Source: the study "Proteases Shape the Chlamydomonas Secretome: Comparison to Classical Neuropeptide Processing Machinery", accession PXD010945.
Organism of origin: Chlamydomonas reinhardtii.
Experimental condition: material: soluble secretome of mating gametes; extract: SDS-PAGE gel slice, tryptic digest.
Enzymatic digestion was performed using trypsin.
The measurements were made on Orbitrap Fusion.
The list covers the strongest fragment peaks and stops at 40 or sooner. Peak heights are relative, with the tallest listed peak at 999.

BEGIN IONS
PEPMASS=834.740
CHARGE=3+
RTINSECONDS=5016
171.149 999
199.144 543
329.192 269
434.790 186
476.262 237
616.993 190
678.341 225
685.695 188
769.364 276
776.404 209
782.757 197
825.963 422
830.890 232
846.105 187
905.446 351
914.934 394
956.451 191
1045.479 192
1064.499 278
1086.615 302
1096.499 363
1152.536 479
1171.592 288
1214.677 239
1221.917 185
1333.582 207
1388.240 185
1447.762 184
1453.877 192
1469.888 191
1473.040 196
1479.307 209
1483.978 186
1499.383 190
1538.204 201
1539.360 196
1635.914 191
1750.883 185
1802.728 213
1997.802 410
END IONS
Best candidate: VVLTNM(ox)PADHFQEVEAQTFPGR [high, 90%]
Elemental formula: C110H168N30O35S; Calculated monoisotopic mass: 2501.2009 Da; Bonds covered: 8 of 21; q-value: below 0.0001; Protein match: glutamine--tRNA ligase (CHLRE_14g614900v5, A0A2K3CXL9); Residues: 599-620; Species: Chlamydomonas reinhardtii; Precursor neutral mass: 2501.198 Da
Annotation:
- a2, 171.149
- b2, 199.144
- y3, 329.192
- y4, 476.262
- y7, 776.404
- y14^2, 830.890
- y8, 905.446
- y16^2, 914.934
- y18^2, 1045.479
- y20^2, 1152.536